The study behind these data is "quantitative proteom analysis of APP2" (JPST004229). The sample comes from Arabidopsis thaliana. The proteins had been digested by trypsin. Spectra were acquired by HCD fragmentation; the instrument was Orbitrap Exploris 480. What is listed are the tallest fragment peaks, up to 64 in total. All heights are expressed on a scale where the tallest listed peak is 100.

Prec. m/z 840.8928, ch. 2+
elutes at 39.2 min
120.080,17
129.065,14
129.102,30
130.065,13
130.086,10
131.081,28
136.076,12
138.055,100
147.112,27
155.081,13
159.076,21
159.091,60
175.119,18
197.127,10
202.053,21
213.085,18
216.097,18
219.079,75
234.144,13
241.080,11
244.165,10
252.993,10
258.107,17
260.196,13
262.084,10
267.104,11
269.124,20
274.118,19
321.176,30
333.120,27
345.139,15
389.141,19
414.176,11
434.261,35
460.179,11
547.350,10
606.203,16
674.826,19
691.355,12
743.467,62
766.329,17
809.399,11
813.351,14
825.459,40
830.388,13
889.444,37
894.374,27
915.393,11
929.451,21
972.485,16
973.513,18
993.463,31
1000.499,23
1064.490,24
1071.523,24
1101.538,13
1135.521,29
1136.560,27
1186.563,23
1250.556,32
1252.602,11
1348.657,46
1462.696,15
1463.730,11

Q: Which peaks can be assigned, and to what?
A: 219.08 -> b2, 743.47 -> y7, 1348.66 -> y12, 434.26 -> y4, 321.18 -> y3, 129.10 -> y1-H2O, 147.11 -> y1, 333.12 -> b3, 269.12 -> b3-CH4SO, 674.83 -> y12^2, 973.51 -> y9, 606.20 -> internal PDYDD, 1462.70 -> y13, 234.14 -> y2, 155.08 -> b2-CH4SO, 136.08 -> immonium Y, 130.09 -> y1-NH3, 547.35 -> y5

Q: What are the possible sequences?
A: AM[Oxidation]NPDYDDPVILSSK (very strong)
Likely interfering peptide: SASWDAAVQDM[Oxidation]EDLK, 2+, precursor 841.37. Ions: 159.08 -> b2, 260.20 -> y2, 766.33 -> y6, 1064.49 -> y9, 1135.52 -> y10, 1250.56 -> y11